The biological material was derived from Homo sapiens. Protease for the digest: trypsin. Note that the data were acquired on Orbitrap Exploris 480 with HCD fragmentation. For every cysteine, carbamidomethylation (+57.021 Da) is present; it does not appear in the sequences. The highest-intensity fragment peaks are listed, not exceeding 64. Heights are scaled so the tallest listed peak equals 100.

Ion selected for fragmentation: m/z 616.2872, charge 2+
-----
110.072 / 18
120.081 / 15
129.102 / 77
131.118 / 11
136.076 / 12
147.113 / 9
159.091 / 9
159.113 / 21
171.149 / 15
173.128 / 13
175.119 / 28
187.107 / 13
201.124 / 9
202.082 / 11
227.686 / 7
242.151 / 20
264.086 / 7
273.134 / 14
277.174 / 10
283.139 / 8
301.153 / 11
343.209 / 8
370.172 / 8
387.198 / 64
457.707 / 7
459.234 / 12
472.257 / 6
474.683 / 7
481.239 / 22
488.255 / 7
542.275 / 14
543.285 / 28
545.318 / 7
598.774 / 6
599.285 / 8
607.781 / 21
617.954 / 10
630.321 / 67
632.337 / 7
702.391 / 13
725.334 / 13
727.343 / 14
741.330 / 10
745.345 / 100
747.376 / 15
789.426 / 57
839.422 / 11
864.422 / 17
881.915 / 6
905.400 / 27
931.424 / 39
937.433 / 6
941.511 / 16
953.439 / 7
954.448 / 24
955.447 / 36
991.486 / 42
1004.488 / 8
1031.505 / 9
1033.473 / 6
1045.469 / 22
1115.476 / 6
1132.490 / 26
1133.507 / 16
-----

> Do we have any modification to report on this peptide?
None.

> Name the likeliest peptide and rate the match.
VSNWDSGVPDR
Assignment confidence: confident, 99%

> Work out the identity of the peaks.
y1: 175.119
y3: 387.198
y5: 543.285
y6: 630.321
y7: 745.345
y8: 931.424
y9: 1045.469
y10: 1132.490
b2: 187.107
b3: 301.153
y3-NH3: 370.172
y7-H2O: 727.343
y8-NH3++: 457.707
y10-NH3: 1115.476
b3-H2O: 283.139
a2: 159.113
p-NH3++: 607.781
int(SN): 202.082
imm(W): 159.091

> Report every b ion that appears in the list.
b2 and b3.

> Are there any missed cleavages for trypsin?
It has none.

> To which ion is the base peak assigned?
The ion observed at m/z 745.345 is y7. It represents the last 7 residues (DSGVPDR), charge 1+.